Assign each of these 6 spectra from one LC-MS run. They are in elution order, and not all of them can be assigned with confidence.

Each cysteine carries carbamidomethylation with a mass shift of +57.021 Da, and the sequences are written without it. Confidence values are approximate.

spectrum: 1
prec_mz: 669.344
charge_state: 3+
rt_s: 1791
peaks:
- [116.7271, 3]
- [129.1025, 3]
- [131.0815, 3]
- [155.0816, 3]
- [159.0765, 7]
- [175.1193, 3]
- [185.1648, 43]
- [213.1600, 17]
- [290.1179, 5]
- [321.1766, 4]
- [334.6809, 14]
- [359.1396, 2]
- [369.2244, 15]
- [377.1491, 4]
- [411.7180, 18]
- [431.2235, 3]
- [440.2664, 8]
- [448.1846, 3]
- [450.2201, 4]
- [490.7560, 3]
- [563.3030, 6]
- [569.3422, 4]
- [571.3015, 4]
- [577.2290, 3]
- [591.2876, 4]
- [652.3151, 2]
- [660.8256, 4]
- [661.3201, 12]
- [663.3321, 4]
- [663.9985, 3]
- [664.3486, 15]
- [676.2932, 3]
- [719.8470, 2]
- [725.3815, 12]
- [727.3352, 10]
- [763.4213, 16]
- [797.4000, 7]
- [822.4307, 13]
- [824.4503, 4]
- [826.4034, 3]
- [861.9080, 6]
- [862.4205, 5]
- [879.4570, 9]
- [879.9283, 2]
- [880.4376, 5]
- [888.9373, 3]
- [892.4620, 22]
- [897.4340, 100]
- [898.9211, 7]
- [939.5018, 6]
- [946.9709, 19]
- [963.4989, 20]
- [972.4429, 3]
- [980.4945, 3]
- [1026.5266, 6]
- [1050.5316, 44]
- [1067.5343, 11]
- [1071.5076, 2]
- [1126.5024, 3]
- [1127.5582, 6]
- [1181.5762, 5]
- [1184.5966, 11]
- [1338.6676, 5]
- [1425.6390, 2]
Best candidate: IVAERPGTN[Deamidated]STGPGPMAPPR
Confidence: 0.90
Competing matches: none in contention
Elemental formula: C85H140N26O28S | Source protein: Transcription intermediary factor 1-beta (Trim28, Q62318)
Peaks accounted for: internal GT-CO at 131.0815, internal PG at 155.0816, internal GT at 159.0765, y_1 at 175.1193, a_2 at 185.1648, b_2 at 213.1600, y_6++ at 334.6809, y_3 at 369.2244, y_8++ at 411.7180, y_4 at 440.2664, y_10++ at 490.7560, b_5 at 569.3422, y_5 at 571.3015, b_14-H2O++ at 660.8256, b_14-NH3++ at 661.3201, parent-H2O+++ at 663.3321, y_7 at 725.3815, y_16++ at 797.4000, y_8 at 822.4307, b_8 at 824.4503, y_17++ at 861.9080, y_9-NH3 at 862.4205, y_9 at 879.4570, y_18-NH3++ at 888.9373, y_18++ at 897.4340, b_9 at 939.5018, y_19++ at 946.9709, y_10 at 980.4945, b_10 at 1026.5266, y_11 at 1067.5343, b_11 at 1127.5582, b_12 at 1184.5966, b_14 at 1338.6676

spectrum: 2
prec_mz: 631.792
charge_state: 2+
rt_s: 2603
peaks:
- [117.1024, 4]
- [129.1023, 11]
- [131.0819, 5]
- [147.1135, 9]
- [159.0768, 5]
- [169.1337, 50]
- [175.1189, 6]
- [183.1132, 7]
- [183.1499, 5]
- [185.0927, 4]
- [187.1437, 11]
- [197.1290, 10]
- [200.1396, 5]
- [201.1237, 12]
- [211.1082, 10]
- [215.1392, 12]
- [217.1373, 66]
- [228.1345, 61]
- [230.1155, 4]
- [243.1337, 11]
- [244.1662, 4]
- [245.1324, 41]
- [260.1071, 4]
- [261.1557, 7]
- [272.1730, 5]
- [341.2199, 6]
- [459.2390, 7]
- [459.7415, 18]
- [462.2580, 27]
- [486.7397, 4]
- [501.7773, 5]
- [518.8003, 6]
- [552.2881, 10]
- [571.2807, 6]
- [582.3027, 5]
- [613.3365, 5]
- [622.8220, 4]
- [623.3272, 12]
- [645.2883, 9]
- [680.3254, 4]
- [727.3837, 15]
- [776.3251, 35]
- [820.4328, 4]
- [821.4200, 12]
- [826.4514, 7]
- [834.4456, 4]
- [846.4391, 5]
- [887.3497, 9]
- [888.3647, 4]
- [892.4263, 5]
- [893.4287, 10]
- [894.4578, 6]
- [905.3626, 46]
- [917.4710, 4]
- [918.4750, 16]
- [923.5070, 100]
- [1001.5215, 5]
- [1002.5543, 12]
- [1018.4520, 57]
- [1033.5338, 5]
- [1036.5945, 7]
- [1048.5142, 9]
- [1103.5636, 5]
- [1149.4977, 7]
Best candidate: LMIEMDGT[Dehydrated]ENK
Confidence: 0.50
Competing matches: LMIEMD[Dehydrated]GTENK [0.25]; LMIEMDGTE[Dehydrated]NK [0.15]
These differ only in where the modification sits.
Peaks accounted for (first sequence): y_1-H2O at 129.1023, y_1 at 147.1135, a_2 at 217.1373, b_2 at 245.1324, y_2 at 261.1557, y_6 at 645.2883, y_7 at 776.3251, y_8-H2O at 887.3497, y_8 at 905.3626, y_9 at 1018.4520, y_10 at 1149.4977

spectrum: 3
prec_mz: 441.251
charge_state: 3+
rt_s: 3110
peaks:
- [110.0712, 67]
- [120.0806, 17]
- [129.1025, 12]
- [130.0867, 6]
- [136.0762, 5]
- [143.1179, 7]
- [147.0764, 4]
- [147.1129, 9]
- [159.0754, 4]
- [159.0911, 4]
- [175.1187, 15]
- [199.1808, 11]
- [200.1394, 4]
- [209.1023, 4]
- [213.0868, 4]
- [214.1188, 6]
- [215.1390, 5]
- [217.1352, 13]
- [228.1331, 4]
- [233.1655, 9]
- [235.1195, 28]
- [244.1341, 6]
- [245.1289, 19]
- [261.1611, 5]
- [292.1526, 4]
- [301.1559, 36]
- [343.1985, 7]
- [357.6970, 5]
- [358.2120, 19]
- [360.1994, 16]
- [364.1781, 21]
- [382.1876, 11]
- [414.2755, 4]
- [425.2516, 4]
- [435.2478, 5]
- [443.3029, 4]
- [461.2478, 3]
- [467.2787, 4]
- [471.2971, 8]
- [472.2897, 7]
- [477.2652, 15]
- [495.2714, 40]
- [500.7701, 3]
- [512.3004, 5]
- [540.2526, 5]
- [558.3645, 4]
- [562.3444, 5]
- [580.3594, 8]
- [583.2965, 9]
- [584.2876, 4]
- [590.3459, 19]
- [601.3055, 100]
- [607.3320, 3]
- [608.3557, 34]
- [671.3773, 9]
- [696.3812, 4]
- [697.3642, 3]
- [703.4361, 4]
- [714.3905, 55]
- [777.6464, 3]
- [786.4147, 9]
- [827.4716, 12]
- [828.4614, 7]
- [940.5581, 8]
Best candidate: HPFLLLGT[Dehydrated]TANR
Confidence: 0.85
Competing matches: HPFLLLGTT[Dehydrated]ANR [0.05]
These differ only in where the modification sits.
Elemental formula: C61H96N18O15 | Source protein: Mannose-1-phosphate guanylyltransferase regulatory subunit alpha (Gmppa, Q922H4)
Peaks accounted for (first sequence): immonium H at 110.0712, immonium F at 120.0806, y_1 at 175.1187, internal PF-CO at 217.1352, internal FL-CO at 233.1655, b_2 at 235.1195, internal PF at 245.1289, internal FL at 261.1611, y_6-H2O++ at 292.1526, y_6++ at 301.1559, y_7++ at 357.6970, internal PFL at 358.2120, y_3 at 360.1994, b_3-H2O at 364.1781, b_3 at 382.1876, parent-H2O+++ at 435.2478, y_4 at 461.2478, a_4 at 467.2787, internal PFLL at 471.2971, b_4-H2O at 477.2652, b_4 at 495.2714, a_5 at 580.3594, y_6-H2O at 583.2965, b_5-H2O at 590.3459, y_6 at 601.3055, b_5 at 608.3557, y_7-H2O at 696.3812, y_7-NH3 at 697.3642, b_6-H2O at 703.4361, y_7 at 714.3905, y_8 at 827.4716, y_9 at 940.5581

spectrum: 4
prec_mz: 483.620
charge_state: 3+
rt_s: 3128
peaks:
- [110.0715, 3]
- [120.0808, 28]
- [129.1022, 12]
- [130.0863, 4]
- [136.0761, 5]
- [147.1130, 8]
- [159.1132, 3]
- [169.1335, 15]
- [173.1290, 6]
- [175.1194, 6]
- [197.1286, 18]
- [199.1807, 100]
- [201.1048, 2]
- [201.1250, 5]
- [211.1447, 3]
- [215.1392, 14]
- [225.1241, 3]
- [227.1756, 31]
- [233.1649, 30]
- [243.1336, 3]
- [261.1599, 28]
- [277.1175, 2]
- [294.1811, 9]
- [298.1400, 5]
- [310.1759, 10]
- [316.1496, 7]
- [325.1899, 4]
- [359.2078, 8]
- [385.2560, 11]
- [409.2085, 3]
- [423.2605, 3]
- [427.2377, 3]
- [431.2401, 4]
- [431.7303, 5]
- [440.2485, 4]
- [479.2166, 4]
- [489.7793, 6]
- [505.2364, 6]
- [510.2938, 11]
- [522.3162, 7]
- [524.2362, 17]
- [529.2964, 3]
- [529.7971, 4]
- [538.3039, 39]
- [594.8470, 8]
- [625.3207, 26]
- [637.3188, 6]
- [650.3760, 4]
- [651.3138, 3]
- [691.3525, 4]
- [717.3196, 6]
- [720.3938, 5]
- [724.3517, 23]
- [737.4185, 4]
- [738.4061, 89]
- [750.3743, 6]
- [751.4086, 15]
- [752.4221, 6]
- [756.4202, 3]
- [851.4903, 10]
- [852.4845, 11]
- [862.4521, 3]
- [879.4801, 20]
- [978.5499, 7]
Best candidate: FLIPVQTQHPIR
Confidence: 0.99
Competing matches: none in contention
Elemental formula: C68H109N19O16
Peaks accounted for: immonium H at 110.0715, immonium F at 120.0808, y_1 at 175.1194, a_2 at 233.1649, b_2 at 261.1599, internal PVQ at 325.1899, y_9+++ at 359.2078, y_3 at 385.2560, y_7-H2O++ at 431.2401, y_7-NH3++ at 431.7303, y_7++ at 440.2485, y_8++ at 489.7793, y_4 at 522.3162, y_9-H2O++ at 529.2964, y_9-NH3++ at 529.7971, y_9++ at 538.3039, y_10++ at 594.8470, y_5 at 650.3760, internal PVQTQH at 691.3525, y_7-NH3 at 862.4521, y_7 at 879.4801, y_8 at 978.5499

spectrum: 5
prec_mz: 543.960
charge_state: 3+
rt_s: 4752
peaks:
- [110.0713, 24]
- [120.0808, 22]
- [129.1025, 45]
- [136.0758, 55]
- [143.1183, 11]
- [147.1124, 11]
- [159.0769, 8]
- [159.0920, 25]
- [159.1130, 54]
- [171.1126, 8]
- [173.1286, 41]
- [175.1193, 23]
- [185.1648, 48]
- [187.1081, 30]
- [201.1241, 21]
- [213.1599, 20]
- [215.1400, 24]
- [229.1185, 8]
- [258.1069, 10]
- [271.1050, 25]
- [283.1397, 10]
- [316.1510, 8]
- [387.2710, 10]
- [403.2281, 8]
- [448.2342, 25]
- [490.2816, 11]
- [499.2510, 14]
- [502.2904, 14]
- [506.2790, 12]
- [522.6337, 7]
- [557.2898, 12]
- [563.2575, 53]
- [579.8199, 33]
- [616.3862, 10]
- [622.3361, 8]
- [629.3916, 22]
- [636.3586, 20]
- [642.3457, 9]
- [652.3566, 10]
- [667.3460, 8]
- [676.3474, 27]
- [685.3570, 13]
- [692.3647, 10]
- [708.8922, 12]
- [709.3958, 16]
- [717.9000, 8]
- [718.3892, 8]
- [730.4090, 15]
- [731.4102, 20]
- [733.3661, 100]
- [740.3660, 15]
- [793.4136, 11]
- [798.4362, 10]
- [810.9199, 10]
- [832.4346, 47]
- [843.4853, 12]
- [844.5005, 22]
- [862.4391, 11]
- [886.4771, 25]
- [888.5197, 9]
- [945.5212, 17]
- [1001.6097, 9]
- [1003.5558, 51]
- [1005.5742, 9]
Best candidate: SVLDAAQIVGLN[Deamidated]CLR
Confidence: 0.99
Competing matches: none in contention
Elemental formula: C69H120N20O23S | Source protein: Heat shock protein 105 kDa (Hsph1, Q61699)
Peaks accounted for: a_2 at 159.1130, y_1 at 175.1193, b_2 at 187.1081, internal DAA at 258.1069, y_3 at 448.2342, b_6 at 557.2898, y_4 at 563.2575, b_7-H2O at 667.3460, y_5 at 676.3474, b_7 at 685.3570, y_6 at 733.3661, b_8 at 798.4362, y_7 at 832.4346, y_8 at 945.5212

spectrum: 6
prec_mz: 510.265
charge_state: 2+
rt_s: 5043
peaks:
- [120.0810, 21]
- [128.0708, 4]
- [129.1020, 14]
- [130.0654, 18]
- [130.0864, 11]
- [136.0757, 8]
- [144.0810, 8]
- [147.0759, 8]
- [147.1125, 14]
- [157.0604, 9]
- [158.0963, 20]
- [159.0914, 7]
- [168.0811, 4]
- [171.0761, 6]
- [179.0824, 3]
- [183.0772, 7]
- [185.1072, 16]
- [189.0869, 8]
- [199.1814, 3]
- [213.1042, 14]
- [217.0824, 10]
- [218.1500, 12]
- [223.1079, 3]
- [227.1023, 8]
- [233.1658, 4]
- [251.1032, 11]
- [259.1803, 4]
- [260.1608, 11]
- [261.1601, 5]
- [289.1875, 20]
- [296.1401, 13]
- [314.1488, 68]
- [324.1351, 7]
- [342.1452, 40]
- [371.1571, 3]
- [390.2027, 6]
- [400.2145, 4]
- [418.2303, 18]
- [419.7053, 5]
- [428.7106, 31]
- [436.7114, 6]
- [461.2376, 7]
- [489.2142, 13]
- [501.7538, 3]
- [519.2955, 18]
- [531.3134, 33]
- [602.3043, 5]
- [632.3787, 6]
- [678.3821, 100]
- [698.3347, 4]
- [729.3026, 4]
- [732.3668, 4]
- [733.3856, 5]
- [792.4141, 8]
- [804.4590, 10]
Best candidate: [Delta:H(2)C(2)]-EWFLEAAK
Confidence: 0.90
Competing matches: none in contention
Peaks accounted for: immonium F at 120.0810, a_1 at 128.0708, y_1-H2O at 129.1020, y_1-NH3 at 130.0864, y_1 at 147.1125, immonium W at 159.0914, y_2 at 218.1500, internal FL-CO at 233.1658, internal FL at 261.1601, y_3 at 289.1875, a_2 at 314.1488, b_2-H2O at 324.1351, b_2 at 342.1452, internal FLE at 390.2027, y_4 at 418.2303, internal FLEA at 461.2376, b_3 at 489.2142, parent-NH3++ at 501.7538, y_5 at 531.3134, b_4 at 602.3043, y_6 at 678.3821

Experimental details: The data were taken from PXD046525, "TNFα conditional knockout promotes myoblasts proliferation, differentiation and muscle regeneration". The sample was taken from Mus musculus. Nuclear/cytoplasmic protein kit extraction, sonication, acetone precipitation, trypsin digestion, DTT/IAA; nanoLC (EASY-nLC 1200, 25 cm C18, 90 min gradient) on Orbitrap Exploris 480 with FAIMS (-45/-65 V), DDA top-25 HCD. Sample details: material: primary myoblasts; genotype: floxed control (Tnf flox); time: 2 days differentiation; extract: cytoplasmic protein fraction. Enzyme used for proteolysis: trypsin. Instrument: Orbitrap Exploris 480; fragmentation: HCD.